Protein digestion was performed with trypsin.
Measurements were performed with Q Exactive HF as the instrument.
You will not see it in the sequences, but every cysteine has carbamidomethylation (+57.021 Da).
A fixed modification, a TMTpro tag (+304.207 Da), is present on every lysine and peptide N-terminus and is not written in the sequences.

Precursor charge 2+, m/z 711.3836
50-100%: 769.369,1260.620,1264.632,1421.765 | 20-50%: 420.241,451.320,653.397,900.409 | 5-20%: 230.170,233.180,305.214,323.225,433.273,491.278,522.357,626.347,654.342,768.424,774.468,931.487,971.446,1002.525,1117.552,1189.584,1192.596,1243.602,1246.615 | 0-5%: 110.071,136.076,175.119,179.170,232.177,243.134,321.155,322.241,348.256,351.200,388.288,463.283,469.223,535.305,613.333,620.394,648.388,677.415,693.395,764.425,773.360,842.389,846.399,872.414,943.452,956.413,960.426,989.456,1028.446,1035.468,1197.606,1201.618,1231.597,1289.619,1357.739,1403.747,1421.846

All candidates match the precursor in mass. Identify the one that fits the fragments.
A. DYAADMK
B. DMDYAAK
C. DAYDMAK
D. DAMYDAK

Option C: DAYDMAK.

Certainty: 99%
Matched peaks:
mz,ion
136.076,imm(Y)
305.214,whole tag
420.241,b(1)
451.320,y(1)
463.283,a(2)
491.278,b(2)
522.357,y(2)
626.347,a(3)
653.397,y(3)
654.342,b(3)
768.424,y(4)
769.369,b(4)
872.414,a(5)
900.409,b(5)
931.487,y(5)
943.452,a(6)
971.446,b(6)
1002.525,y(6)
1421.765,prec